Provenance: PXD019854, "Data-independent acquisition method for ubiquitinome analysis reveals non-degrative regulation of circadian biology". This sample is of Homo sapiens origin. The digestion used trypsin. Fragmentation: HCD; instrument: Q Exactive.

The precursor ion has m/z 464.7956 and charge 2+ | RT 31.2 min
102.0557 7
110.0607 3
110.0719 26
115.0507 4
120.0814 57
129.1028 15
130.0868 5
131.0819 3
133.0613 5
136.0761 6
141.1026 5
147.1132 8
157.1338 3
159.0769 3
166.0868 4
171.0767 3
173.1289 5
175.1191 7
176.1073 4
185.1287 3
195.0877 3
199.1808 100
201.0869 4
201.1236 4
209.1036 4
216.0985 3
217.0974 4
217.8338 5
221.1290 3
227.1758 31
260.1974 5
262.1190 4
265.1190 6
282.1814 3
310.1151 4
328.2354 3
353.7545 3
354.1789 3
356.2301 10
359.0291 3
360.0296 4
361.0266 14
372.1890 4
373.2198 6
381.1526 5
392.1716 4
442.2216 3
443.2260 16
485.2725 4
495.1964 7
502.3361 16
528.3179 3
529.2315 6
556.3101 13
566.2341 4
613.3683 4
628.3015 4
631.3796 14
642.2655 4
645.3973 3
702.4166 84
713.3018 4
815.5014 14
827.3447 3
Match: LLAEK(+114.04)LK
Confidence in the match: moderate
Could also be: ILAEK(+114.04)LK (very low)
Precursor neutral mass: 927.577 Da
Fragment annotation (top candidate):
y1	147.11
y2	260.20
y3	502.34
y4	631.38
y5	702.42
y6	815.50
b2	227.18
y1-H2O	129.10
y1-NH3	130.09
y4-H2O	613.37
a2	199.18
internal-LA-CO	157.13
internal-LA	185.13
internal-AE	201.09
internal-K(+114.04)L-CO	328.24
internal-EK(+114.04)-H2O	354.18
internal-K(+114.04)L	356.23
internal-EK(+114.04)	372.19
internal-AEK(+114.04)	443.23
internal-EK(+114.04)L	485.27
internal-LAEK(+114.04)	556.31
E immonium	102.06